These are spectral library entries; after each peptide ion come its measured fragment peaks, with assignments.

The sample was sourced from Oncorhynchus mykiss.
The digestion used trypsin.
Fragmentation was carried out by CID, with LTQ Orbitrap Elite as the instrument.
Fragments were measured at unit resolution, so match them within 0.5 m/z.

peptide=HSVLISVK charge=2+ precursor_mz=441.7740
147.12  10 "y1" / 225.11  36 "b2" / 333.38  14 "y3" / 424.16  32 / 432.93  999 "prec-H2O^2+" / 550.43  12 "b5" / 559.57  22 "y5" / 619.38  19 / 637.49  10 "b6" / 658.39  60 "y6" /
659.57  12 "y6 iso1" / 700.51  12 / 718.48  41 "b7-H2O" / 745.59  90 "y7" / 746.60  23 "y7 iso1" / 755.48  26
Certainty: 99%

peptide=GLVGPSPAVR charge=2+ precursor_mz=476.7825
143.26  44 "a2" / 175.27  21 "y1" / 186.01  25 / 202.27  24 / 214.06  37 / 225.21  133 / 228.03  94 / 252.45  35 / 270.15  126 "b3" / 282.13  30 /
299.19  208 "a4" / 307.47  26 / 313.74  88 "y6^2+" / 318.74  40 / 327.20  280 "b4" / 374.63  28 / 375.47  50 / 382.90  18 / 384.25  128 / 388.57  15 /
391.86  879 "y8^2+" / 394.64  51 / 400.79  16 / 411.53  41 / 413.01  48 / 416.96  33 / 418.36  34 / 422.75  21 / 426.83  16 / 430.05  26 /
442.10  78 / 446.50  47 / 450.73  23 / 454.30  51 / 455.57  34 / 458.12  74 / 459.16  38 / 462.80  39 / 467.85  497 "prec-H2O^2+" / 470.52  33 /
493.31  49 "b6-H2O" / 511.41  56 / 515.12  45 / 529.64  17 / 565.51  19 / 578.30  16 / 592.94  33 / 599.88  30 / 605.56  50 / 626.52  999 "y6" /
627.62  100 "y6 iso1" / 629.34  19 / 633.60  21 / 669.43  42 / 683.60  969 "y7" / 684.43  30 "y7 iso1" / 723.78  33 / 749.45  24 / 766.24  30 / 767.65  29 /
778.66  54 "b9" / 782.39  72 "y8" / 786.59  18 / 806.41  17
Certainty: 99%

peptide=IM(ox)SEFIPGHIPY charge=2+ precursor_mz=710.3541
279.14  149 "y2" / 376.36  25 / 392.31  21 "y3" / 405.29  92 / 459.17  33 "b4-H2O" / 477.33  32 "b4" / 523.43  53 / 552.70  33 / 554.47  26 / 560.29  45 /
561.41  51 / 563.45  24 / 571.39  20 / 572.32  27 / 606.04  54 / 610.76  29 / 619.76  59 / 624.32  68 "b5" / 628.37  29 / 631.05  44 /
632.33  26 / 636.36  22 / 637.31  26 / 644.81  28 / 646.26  28 / 653.73  24 / 655.42  24 / 665.72  22 / 672.59  22 / 673.34  78 /
674.37  23 / 678.65  80 / 679.65  28 / 683.32  890 "y6" / 683.99  24 / 685.21  49 / 686.09  70 / 687.24  20 / 688.17  68 / 692.16  282 /
694.74  125 / 695.43  52 / 701.09  999 "prec-H2O^2+" / 701.92  123 / 719.44  204 "b6-H2O" / 735.49  30 / 737.47  298 "b6" / 771.39  24 / 788.36  64 / 789.35  42 /
796.63  54 "y7" / 881.67  22 / 943.70  67 "y8" / 1028.41  33 "b9" / 1043.41  36 / 1044.49  27 / 1114.35  21 / 1123.59  28 "b10-H2O" / 1141.57  491 "b10" / 1159.65  146 "y10" /
1167.45  27 / 1185.47  60 / 1186.50  34 / 1203.76  23
Certainty: 99%